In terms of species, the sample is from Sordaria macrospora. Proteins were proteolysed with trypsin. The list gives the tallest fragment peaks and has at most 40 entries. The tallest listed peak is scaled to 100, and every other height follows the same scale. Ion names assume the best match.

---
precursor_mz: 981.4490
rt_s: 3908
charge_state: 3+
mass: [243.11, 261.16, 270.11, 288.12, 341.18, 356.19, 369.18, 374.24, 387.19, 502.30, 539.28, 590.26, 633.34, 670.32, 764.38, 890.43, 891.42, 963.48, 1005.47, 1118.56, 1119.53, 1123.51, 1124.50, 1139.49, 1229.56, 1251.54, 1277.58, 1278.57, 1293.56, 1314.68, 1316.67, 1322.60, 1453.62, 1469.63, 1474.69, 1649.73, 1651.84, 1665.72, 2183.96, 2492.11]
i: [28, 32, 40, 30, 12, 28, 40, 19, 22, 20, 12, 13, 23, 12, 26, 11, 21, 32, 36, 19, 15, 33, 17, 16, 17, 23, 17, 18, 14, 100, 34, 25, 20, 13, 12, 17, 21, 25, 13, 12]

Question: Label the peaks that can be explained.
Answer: y2 +NK = 261.16, y3 +L = 374.24, y4 +Q = 502.30, y5 +M = 633.34, y6 +M = 764.38, y8 +AQ = 963.48, y9 +C[Carbamidomethyl] = 1123.51, y10 +Q = 1251.54, y11 +A = 1322.60, y12 +M[Oxidation] = 1469.63, y19 = 2183.96, y23^2 = 1278.57, b3 +GET = 288.12, b4 +V = 387.19, b13 = 1277.58, b3-18 = 270.11, b4-18 = 369.18, b6-18 = 539.28, b7-18 = 670.32, int. KDP = 341.18, int. QLN = 356.19

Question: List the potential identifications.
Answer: GETVVAMASMGKDPVM[Oxidation]AQC[Carbamidomethyl]AQMMQLNK (probable, 85%) / GETVVAMASM[Oxidation]GKDPVMAQC[Carbamidomethyl]AQMMQLNK (unlikely, 10%)
Positional isomers that this scan does not fully resolve.

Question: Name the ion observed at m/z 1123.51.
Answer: m/z 1123.51 = y9; the last 9 residues (CAQMMQLNK), charge 1+.